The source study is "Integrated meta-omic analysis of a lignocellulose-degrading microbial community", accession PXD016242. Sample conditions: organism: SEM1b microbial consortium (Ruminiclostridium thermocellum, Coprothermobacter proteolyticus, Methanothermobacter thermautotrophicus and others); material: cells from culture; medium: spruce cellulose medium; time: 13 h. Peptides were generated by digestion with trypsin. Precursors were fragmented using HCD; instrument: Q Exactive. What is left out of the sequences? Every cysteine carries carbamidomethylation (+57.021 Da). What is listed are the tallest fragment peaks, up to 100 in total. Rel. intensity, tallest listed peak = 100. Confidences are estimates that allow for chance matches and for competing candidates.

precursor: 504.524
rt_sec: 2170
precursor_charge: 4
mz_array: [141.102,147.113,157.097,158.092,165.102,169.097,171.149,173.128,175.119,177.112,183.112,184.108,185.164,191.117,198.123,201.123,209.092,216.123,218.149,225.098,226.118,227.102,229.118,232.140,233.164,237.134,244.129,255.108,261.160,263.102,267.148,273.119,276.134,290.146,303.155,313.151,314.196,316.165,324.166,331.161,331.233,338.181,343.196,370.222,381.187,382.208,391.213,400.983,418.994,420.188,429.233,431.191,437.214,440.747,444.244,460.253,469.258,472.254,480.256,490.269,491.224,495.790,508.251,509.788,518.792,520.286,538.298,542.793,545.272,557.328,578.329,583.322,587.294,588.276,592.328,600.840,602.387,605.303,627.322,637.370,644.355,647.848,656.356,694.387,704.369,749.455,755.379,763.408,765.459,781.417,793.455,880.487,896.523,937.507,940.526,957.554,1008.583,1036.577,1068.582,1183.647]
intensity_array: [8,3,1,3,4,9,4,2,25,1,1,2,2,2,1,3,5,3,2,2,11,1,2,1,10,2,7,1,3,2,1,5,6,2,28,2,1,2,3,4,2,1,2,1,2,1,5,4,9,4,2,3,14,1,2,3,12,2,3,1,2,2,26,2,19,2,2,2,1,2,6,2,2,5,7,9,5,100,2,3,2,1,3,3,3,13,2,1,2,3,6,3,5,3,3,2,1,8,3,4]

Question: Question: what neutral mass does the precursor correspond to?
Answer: 2014.067 Da. Working: subtract the proton mass 1.00728 from the m/z, then multiply by 4.

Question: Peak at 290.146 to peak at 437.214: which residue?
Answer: The gap is 147.068, which matches phenylalanine (F), residue mass 147.068.

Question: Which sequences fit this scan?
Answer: DKSLLSHVGVFQVPAFDR
P(correct): 99%

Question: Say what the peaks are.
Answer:
141.10 PA-CO internal
157.10 VG internal
158.09 y1-NH3
169.10 PA internal
173.13 SL-CO internal
175.12 y1
183.11 SL-H2O internal
201.12 SL internal
225.10 SH internal
226.12 b2-H2O
227.10 b2-NH3
237.13 HV internal
244.13 b2
263.10 FD internal
273.12 y2-NH3
276.13 FQ internal
290.15 y2
303.16 y5^2+
313.15 b3-H2O
316.17 PAF internal
324.17 SHV internal
331.16 b3
338.18 LSH internal
381.19 SHVG internal
382.21 b7-H2O^2+
391.21 b7^2+
420.19 y3-NH3
431.19 PAFD internal
437.21 y3
440.75 b8^2+
444.24 b4
460.25 b9-H2O^2+
469.26 b9^2+
472.25 FQVP internal
491.22 y4-NH3
508.25 y4
509.79 b10-H2O^2+
518.79 b10^2+
557.33 b5
583.32 b11-H2O^2+
587.29 y5-H2O
588.28 y5-NH3
592.33 b11^2+
605.30 y5
644.36 b6
647.85 b12-NH3^2+
656.36 b12^2+
704.37 y6
763.41 b7-H2O
781.42 b7
880.49 b8
937.51 b9
1008.58 a10
1036.58 b10
1183.65 b11
Probable co-eluting peptide: IFFGTLAIK, 2+, precursor 505.31. Ions: y1 147.11, b2 261.16, y3 331.23, y6 602.39, y7 749.46, y8 896.52